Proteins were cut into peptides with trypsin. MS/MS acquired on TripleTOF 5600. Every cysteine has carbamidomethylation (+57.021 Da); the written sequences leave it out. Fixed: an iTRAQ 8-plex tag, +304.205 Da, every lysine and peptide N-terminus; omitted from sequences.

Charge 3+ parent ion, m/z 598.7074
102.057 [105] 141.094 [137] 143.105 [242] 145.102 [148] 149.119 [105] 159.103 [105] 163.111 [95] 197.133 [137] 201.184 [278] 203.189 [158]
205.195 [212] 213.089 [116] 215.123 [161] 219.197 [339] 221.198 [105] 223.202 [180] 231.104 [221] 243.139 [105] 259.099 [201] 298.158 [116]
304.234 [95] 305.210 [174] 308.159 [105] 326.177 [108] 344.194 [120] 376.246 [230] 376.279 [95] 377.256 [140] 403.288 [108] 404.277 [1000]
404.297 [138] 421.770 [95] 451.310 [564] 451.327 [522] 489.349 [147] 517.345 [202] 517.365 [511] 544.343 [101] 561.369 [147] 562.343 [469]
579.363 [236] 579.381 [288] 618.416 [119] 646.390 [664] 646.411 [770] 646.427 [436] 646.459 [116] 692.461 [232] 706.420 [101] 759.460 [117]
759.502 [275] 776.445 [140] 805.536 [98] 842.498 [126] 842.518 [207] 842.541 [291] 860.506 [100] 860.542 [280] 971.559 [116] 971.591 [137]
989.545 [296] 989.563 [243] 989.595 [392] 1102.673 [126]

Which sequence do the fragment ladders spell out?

A precursor at m/z 598.7074 with charge 3+ means a neutral mass of 1793.100 Da.

The y ions, taken from the C-terminus, build up from water plus a proton (19.018):
y1 451.327: +432.309 = K(+304.21)
y2 579.381: +128.054 = Q
y3 692.461: +113.080 = L/I
y4 805.536: +113.075 = L/I
MH+ - last y ion: 988.57 = unidentified residues

b ladder (N-terminus first), start = proton (1.007):
b1 404.277: +403.270 = V with the terminal +304.21
b2 517.365: +113.088 = L/I
b3 646.411: +129.046 = E
b4 759.502: +113.091 = L/I
b5 860.542: +101.040 = T
b6 989.595: +129.053 = E
b7 1102.673: +113.078 = L/I
Difference between MH+ less water and the last b ion: 673.42 = unidentified residues

This spectrum was matched to VLEITELIQK, which has a computed mass of 1793.112 Da. The steps do not tell L from I, so the letters chosen there are not shown by the ladders.

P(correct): 99%
Fragment annotation: 451.327 y1, 579.381 y2, 692.461 y3, 805.536 y4, 404.277 b1, 517.365 b2, 646.411 b3, 759.502 b4, 860.542 b5, 989.595 b6, 1102.673 b7, 561.369 y2-H2O, 562.343 y2-NH3, 842.518 b5-H2O, 971.559 b6-H2O, 376.279 a1, 618.416 a3